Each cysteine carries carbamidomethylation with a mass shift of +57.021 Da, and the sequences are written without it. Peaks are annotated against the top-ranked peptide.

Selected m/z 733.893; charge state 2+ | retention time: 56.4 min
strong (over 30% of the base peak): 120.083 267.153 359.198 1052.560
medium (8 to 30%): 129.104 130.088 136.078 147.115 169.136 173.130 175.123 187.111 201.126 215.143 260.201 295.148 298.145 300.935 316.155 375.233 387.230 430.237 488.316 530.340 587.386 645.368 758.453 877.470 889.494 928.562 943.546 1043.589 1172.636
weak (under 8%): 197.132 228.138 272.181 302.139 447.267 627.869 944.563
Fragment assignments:
m/z 147.115: y1 +K
m/z 260.201: y2 +I
m/z 375.233: y3 +D
m/z 488.316: y4 +L
m/z 587.386: y5 +V
m/z 928.562: y8 +NNI
m/z 1043.589: y9 +D
m/z 1172.636: y10 +E
m/z 295.148: b2 +FF
m/z 129.104: y1-H2O
m/z 130.088: y1-NH3
m/z 267.153: a2
m/z 228.138: int NI
m/z 120.083: imm F
Likeliest peptide: FFEDNNIVLDIK - 0.99
Calculated mass: 1465.7453 Da; Share of listed intensity explained: 47%; Cleavages seen: 8 of 11; Stretches of unproven order: N5-I7

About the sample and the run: Recorded for this sample: material: bacterial cells; medium: meat simulation medium; time: exponential growth phase. The digesting enzyme was trypsin. MS instrument: Q Exactive HF-X | fragmentation: HCD.